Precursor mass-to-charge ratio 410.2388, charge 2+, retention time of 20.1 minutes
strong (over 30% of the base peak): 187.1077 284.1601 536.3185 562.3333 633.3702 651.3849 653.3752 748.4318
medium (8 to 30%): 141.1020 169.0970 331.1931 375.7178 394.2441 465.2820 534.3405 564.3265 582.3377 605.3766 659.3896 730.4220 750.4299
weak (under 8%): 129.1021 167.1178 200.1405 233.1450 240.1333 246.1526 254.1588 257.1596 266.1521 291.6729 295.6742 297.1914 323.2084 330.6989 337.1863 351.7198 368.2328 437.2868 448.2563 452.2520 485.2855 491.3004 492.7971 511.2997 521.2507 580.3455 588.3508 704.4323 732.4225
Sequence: APAKPAPPA - 99%
Chemical formula: C38H62N10O10
Bond coverage: 8 of 8
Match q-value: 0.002
Source protein: Distal membrane-arm assembly complex protein 1 (DMAC1, Q96GE9)
Organism: Homo sapiens
Ions assigned: a_2 at 141.10, b_2 at 169.10, y_2 at 187.11, int(AK) at 200.14, b_5(2+) at 233.15, b_3 at 240.13, y_3-H2O at 266.15, y_3 at 284.16, int(PAK) at 297.19, y_4-H2O at 337.19, b_4 at 368.23, int(PAKP) at 394.24, a_5 at 437.29, b_5-NH3 at 448.26, y_5 at 452.25, b_5 at 465.28, b_6 at 536.32, int(PAKPAP) at 562.33, y_6 at 580.35, a_7 at 605.38, b_7 at 633.37, y_7 at 651.38, b_8 at 730.42, y_8 at 748.43

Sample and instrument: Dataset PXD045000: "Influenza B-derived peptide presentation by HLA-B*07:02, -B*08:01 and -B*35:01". Origin (species): Homo sapiens. Recorded for this sample: strain: C1R.B*07:02; material: B-lymphoblastoid cells; genotype: transfected with HLA-B*07:02; treatment: uninfected; extract: HLA class I peptides immunopurified with W6/32 antibody; fraction: pool 4. The peptides were not produced by a protease digestion step. Instrument of acquisition: Q Exactive.